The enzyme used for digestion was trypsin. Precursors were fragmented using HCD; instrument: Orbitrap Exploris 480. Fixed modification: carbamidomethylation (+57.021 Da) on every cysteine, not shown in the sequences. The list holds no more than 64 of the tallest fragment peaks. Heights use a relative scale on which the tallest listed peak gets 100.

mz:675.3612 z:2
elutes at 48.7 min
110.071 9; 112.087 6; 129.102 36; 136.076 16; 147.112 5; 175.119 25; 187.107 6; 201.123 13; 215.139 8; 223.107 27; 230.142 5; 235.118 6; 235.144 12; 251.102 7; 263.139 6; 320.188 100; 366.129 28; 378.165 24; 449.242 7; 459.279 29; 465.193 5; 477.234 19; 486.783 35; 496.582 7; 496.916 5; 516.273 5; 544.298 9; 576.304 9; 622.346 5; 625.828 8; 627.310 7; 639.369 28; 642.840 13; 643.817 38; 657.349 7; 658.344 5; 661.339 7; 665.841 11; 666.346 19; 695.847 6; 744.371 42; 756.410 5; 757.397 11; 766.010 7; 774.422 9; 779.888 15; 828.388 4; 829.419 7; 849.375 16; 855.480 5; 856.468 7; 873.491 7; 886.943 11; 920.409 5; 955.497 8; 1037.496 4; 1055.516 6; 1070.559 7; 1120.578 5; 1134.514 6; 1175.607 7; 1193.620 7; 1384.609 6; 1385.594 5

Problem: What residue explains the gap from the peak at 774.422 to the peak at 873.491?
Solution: The gap comes to 99.069. The residue that fits is valine (V), residue mass 99.068.

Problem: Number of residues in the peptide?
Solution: 12 residues long.

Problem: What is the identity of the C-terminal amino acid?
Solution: R, that is, arginine.

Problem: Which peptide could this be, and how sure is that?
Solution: VYDVVISDGARR (0.99)

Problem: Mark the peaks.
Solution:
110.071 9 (?); 112.087 6 (imm. R-NH3); 129.102 36 (?); 136.076 16 (imm. Y); 147.112 5 (?); 175.119 25 (y1); 187.107 6 (?); 201.123 13 (?); 215.139 8 (?); 223.107 27 (?); 230.142 5 (?); 235.118 6 (?); 235.144 12 (a2); 251.102 7 (?); 263.139 6 (b2); 320.188 100 (?); 366.129 28 (?); 378.165 24 (b3); 449.242 7 (a4); 459.279 29 (y4); 465.193 5 (?); 477.234 19 (b4); 486.783 35 (y9^2); 496.582 7 (?); 496.916 5 (?); 516.273 5 (?); 544.298 9 (y10^2); 576.304 9 (b5); 622.346 5 (?); 625.828 8 (y11^2); 627.310 7 (?); 639.369 28 (?); 642.840 13 (?); 643.817 38 (?); 657.349 7 (?); 658.344 5 (?); 661.339 7 (y6); 665.841 11 (?); 666.346 19 (?); 695.847 6 (?); 744.371 42 (?); 756.410 5 (y7-H2O); 757.397 11 (y7-NH3); 766.010 7 (?); 774.422 9 (y7); 779.888 15 (?); 828.388 4 (?); 829.419 7 (?); 849.375 16 (?); 855.480 5 (y8-H2O); 856.468 7 (y8-NH3); 873.491 7 (y8); 886.943 11 (?); 920.409 5 (?); 955.497 8 (?); 1037.496 4 (?); 1055.516 6 (?); 1070.559 7 (y10-NH3); 1120.578 5 (?); 1134.514 6 (?); 1175.607 7 (b11); 1193.620 7 (?); 1384.609 6 (?); 1385.594 5 (?)

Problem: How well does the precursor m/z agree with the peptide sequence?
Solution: Error in ppm: -1.5 (calculated m/z 675.3622).

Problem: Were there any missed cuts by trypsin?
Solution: Number missed: 1, directly after R11.